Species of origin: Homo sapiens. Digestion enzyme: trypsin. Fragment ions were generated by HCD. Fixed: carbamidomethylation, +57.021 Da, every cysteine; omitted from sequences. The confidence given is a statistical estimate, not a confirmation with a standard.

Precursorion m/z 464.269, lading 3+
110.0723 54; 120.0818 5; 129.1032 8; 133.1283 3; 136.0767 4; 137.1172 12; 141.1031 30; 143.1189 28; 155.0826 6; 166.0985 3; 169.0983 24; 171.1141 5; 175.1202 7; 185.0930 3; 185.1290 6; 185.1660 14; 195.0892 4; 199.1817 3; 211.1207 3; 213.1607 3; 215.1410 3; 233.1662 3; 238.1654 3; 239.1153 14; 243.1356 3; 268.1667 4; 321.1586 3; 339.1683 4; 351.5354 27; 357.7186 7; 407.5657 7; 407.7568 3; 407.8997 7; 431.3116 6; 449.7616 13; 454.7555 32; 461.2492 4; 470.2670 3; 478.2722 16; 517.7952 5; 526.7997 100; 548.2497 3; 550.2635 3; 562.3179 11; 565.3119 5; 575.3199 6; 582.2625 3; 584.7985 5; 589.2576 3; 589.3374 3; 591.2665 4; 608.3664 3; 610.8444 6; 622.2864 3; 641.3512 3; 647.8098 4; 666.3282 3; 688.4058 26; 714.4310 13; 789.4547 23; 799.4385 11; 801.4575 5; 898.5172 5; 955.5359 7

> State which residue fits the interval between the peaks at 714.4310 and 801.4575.
The distance between the peaks is 87.0265, which fits the residue mass of serine (S), 87.0320.

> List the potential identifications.
GLPAPGPSPADKKR (very high)

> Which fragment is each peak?
526.7997 -> y10²⁺, 143.1189 -> a2, 478.2722 -> y9²⁺, 714.4310 -> y6, 449.7616 -> y8²⁺, 562.3179 -> y11²⁺, 357.7186 -> y6²⁺, 407.8997 -> y12³⁺ 13C, 407.5657 -> y12³⁺, 175.1202 -> y1, 955.5359 -> y9, 431.3116 -> y3, 610.8444 -> y12²⁺, 171.1141 -> b2, 517.7952 -> y10-H2O²⁺, 801.4575 -> y7, 898.5172 -> y8, 268.1667 -> b3, 339.1683 -> int PGPS